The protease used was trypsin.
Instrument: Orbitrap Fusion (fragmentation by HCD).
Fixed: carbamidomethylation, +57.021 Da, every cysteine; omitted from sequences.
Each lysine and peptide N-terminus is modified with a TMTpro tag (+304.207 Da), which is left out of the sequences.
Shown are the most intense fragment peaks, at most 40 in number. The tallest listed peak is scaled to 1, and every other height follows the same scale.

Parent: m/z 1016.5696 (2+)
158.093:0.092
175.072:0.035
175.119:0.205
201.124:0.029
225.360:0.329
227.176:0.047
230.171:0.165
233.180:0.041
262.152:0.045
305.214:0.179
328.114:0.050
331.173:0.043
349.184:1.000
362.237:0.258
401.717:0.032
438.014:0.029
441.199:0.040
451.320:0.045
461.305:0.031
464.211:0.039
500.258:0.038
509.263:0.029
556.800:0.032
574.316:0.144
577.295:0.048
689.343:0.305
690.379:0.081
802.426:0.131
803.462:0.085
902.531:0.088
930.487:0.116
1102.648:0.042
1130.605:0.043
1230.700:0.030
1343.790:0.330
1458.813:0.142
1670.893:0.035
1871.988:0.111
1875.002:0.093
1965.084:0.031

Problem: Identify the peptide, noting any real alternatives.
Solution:
- GPDDLQSLVLLLDSSR (99%)

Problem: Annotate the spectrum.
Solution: 175.119 y1 | 262.152 y2 | 349.184 y3 | 464.211 y4 | 577.295 y5 | 690.379 y6 | 803.462 y7 | 902.531 y8 | 1102.648 y10 | 1230.700 y11 | 1343.790 y12 | 1458.813 y13 | 1670.893 y15 | 362.237 b1 | 574.316 b3 | 689.343 b4 | 802.426 b5 | 930.487 b6 | 1130.605 b8 | 158.093 y1-NH3 | 331.173 y3-H2O | 175.072 int. SS | 201.124 int. SL | 227.176 int. LL | 328.114 int. PDD | 441.199 int. PDDL | 305.214 whole tag

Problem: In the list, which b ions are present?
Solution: b1, b3, b4, b5, b6 and b8.

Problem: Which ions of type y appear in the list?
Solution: y1, y2, y3, y4, y5, y6, y7, y8, y10, y11, y12, y13 and y15.